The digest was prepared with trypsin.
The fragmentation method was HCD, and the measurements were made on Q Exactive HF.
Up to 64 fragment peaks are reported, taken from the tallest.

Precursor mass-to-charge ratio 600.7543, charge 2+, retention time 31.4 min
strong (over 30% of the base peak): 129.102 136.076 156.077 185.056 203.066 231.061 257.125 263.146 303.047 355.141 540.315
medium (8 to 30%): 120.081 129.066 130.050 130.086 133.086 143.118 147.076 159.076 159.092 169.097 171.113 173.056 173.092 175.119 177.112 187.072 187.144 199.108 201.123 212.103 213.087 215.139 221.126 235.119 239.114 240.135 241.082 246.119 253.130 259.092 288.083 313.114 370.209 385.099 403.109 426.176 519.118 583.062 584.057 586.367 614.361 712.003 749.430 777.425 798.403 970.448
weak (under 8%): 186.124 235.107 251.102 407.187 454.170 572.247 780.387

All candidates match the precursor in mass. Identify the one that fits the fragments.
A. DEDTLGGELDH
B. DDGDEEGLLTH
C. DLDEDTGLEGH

B, peptide DDGDEEGLLTH.

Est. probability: 0.99
Annotation: 156.077: y1, 257.125: y2, 231.061: b2, 203.066: a2, 540.315: y5, 370.209: y3, 288.083: b3, 970.448: y9, 239.114: y2-18, 403.109: b4, 385.099: b4-18, 798.403: y7, 780.387: y7-18